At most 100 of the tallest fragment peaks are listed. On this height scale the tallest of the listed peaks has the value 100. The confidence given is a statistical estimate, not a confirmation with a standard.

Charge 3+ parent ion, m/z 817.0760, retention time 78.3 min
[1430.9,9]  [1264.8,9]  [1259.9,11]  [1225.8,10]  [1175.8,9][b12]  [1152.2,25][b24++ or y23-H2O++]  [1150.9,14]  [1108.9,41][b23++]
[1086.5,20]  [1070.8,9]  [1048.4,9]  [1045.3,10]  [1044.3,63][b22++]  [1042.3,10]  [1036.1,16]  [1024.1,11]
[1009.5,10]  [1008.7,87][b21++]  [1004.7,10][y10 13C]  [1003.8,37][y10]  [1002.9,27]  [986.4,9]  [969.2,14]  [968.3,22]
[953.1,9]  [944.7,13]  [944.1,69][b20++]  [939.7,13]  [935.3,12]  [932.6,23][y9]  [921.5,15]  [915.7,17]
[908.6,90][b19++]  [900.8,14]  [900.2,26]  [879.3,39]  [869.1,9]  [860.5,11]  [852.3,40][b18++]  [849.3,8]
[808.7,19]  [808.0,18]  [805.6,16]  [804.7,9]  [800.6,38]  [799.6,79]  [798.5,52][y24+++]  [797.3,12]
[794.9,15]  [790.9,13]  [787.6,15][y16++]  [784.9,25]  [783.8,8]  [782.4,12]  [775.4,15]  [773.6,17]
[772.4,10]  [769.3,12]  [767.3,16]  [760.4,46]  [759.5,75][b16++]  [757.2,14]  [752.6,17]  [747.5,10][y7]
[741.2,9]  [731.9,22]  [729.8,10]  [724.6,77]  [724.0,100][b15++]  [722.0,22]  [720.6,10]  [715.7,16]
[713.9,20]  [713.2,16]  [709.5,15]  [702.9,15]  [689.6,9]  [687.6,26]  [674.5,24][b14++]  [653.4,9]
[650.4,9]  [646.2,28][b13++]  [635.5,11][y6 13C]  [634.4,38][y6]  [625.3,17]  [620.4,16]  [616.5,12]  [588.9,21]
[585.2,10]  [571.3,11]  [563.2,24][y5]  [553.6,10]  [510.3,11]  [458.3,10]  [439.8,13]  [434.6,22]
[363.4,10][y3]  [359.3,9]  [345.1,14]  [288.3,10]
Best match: GAGVHHVAFAVEDGVANALAEAESK 99%
Modified residues: none
Matched intensity: 41%
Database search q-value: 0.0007
Protein's organism: Bacteroides thetaiotaomicron
Precursor neutral mass: 2448.206 Da
Stretches of unproven order: A2-F9, A10-E12, N17-A18, S24-K25

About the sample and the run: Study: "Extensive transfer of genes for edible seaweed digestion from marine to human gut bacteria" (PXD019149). Material from Bacteroides thetaiotaomicron was analysed. Cleavage enzyme: trypsin. Spectra from LTQ Orbitrap Classic, fragmentation method CID. Low-resolution MS/MS; allow 0.5 m/z on fragment masses.